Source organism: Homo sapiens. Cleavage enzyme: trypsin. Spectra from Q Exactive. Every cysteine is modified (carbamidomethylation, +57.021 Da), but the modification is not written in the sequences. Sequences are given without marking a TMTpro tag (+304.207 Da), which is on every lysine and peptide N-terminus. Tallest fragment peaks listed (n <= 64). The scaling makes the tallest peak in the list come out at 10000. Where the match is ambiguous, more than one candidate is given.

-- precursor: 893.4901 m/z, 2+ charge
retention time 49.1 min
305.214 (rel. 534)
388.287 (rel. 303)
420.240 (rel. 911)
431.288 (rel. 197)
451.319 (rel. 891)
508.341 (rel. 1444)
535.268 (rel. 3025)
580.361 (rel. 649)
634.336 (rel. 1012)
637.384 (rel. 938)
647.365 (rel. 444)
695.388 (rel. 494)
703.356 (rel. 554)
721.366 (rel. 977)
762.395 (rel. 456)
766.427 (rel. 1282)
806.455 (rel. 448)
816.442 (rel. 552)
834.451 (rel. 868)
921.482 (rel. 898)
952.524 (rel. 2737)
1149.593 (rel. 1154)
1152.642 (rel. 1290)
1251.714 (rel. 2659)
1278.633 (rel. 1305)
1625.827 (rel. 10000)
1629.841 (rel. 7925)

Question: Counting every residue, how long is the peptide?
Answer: 11 residues.

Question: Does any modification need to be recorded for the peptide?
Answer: No, there is none to report.

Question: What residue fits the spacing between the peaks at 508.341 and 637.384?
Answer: Spacing 129.043 -> glutamate (E), residue mass 129.043.

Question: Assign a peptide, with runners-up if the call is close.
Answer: DDVSISVEEGK
Confidence in the match: firm
Not ruled out: nothing close

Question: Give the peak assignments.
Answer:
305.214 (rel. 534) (cleaved tag)
388.287 (rel. 303) (?)
420.240 (rel. 911) (b1)
431.288 (rel. 197) (?)
451.319 (rel. 891) (y1)
508.341 (rel. 1444) (y2)
535.268 (rel. 3025) (b2)
580.361 (rel. 649) (?)
634.336 (rel. 1012) (b3)
637.384 (rel. 938) (y3)
647.365 (rel. 444) (?)
695.388 (rel. 494) (?)
703.356 (rel. 554) (b4-H2O)
721.366 (rel. 977) (b4)
762.395 (rel. 456) (?)
766.427 (rel. 1282) (y4)
806.455 (rel. 448) (a5)
816.442 (rel. 552) (b5-H2O)
834.451 (rel. 868) (b5)
921.482 (rel. 898) (b6)
952.524 (rel. 2737) (y6)
1149.593 (rel. 1154) (b8)
1152.642 (rel. 1290) (y8)
1251.714 (rel. 2659) (y9)
1278.633 (rel. 1305) (b9)
1625.827 (rel. 10000) (?)
1629.841 (rel. 7925) (?)

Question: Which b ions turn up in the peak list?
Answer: b1, b2, b3, b4, b5, b6, b8 and b9.